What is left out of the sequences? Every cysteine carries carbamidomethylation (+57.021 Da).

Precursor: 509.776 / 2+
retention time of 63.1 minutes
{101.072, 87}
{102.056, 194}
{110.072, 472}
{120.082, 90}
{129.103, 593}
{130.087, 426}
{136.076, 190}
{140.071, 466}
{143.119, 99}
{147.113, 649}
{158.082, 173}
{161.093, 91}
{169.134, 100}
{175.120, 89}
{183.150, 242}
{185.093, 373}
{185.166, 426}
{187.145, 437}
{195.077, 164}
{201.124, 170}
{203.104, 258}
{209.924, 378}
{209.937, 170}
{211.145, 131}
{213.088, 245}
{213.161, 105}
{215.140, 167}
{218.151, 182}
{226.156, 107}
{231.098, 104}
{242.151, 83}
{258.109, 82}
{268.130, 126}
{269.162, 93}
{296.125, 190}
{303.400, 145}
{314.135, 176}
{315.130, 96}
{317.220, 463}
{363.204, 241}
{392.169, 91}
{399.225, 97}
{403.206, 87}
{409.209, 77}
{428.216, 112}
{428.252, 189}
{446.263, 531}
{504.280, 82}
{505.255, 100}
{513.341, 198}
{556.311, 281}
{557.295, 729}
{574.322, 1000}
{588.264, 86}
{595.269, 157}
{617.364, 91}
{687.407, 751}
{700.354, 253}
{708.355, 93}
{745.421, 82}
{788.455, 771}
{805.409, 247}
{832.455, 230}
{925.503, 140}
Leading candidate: ETTLQEGLK (99%)
Backbone bonds with an ion: 6 of 8
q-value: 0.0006
Protein: Probable enoyl-CoA hydratase, mitochondrial (Echs1, Q7JR58)
Protein's organism: Drosophila melanogaster
Specificity: one end was not made by the enzyme
Order taken from the database: E1-T2, G7-L8
Peak identities:
  147.11 y1+
  317.22 y3+
  446.26 y4+
  574.32 y5+
  687.41 y6+
  788.46 y7+
  231.10 b2+
  129.10 y1-H2O+
  130.09 y1-NH3+
  428.25 y4-H2O+
  556.31 y5-H2O+
  557.30 y5-NH3+
  213.09 b2-H2O+
  314.14 b3-H2O+
  102.06 a1+
  203.10 a2+
  187.15 int(TL-CO)
  215.14 int(TL)
  242.15 int(LQ)
  258.11 int(QE)
  315.13 int(QEG)
  428.22 int(LQEG)
  101.07 Q immonium

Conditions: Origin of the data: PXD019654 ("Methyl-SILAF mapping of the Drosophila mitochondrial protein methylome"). The biological source of the sample is Drosophila melanogaster. The protease here was trypsin. Method used for fragmentation: HCD.